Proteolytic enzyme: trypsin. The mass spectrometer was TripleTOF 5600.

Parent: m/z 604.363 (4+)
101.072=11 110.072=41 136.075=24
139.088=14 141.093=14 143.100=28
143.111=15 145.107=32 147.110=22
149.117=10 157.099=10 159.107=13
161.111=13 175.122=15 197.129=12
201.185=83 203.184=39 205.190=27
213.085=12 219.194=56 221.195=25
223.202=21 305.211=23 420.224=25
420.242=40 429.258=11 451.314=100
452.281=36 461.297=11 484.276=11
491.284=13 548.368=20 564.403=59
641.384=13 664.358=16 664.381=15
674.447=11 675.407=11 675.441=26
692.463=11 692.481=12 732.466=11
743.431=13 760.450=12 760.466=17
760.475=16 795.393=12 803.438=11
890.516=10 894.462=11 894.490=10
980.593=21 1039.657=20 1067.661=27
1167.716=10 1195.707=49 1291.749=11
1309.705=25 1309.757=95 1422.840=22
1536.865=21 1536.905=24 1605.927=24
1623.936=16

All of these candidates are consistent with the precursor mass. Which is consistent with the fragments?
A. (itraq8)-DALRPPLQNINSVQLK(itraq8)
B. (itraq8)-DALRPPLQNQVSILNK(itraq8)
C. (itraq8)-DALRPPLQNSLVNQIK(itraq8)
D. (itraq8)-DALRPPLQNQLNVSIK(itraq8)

(itraq8)-DALRPPLQNINSVQLK(itraq8), listed as A.

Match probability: 0.99
What each peak is: y1 451.314, y2 564.403, y3 692.463, b1 420.242, b2 491.284, b4 760.466, b5++ 429.258, b7 1067.661, b8 1195.707, b9 1309.757, b10 1422.840, b11 1536.865, b12 1623.936, y3-H2O 674.447, y3-NH3 675.441, b4-NH3 743.431, b9-H2O 1291.749, b12-H2O 1605.927, b12-H2O++ 803.438, a4 732.466, a7 1039.657, a8 1167.716, immonium Q 101.072, intact tag 305.211